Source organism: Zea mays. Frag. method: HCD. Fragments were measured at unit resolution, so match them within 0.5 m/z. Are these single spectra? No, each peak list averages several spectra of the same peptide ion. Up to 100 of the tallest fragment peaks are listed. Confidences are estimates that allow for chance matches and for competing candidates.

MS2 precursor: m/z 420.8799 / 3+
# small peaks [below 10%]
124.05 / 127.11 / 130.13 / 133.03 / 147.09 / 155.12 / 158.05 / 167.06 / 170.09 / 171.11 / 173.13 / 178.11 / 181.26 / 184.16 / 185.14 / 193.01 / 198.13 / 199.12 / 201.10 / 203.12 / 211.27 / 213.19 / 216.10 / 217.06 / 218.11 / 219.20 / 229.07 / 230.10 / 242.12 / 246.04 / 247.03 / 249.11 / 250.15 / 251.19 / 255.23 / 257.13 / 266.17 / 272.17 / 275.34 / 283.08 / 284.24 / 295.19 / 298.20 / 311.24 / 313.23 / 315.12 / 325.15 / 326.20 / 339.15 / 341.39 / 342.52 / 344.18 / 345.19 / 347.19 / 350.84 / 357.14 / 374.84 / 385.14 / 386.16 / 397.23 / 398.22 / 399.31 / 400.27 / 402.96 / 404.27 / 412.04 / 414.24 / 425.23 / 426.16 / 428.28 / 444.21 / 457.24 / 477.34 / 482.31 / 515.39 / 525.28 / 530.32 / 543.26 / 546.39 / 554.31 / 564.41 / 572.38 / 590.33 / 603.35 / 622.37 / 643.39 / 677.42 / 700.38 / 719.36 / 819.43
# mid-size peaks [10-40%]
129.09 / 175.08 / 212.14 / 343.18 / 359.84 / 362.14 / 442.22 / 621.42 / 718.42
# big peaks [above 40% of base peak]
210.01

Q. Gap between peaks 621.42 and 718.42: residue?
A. The observed gap, 97.00, agrees with the residue mass of proline (P), 97.05.

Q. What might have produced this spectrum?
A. PNMVTPGSDSKK
Conf.: 0.99

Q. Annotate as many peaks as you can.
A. 129.09 = y1-H2O | 147.09 = y1 | 184.16 = a2 | 212.14 = b2 | 275.34 = y2 | 325.15 = b3-H2O | 343.18 = b3 | 359.84 = y7++ | 362.14 = y3 | 442.22 = b4 | 477.34 = y4 | 543.26 = b5 | 564.41 = y5 | 621.42 = y6 | 718.42 = y7 | 719.36 = y7 iso1 | 819.43 = y8

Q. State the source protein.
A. Fructose-bisphosphate aldolase, cytoplasmic isozyme (P08440), residues 226 to 237.

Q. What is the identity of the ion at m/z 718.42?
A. At m/z 718.42 the ion is y7, which denotes the last 7 residues (PGSDSKK), charge 1+.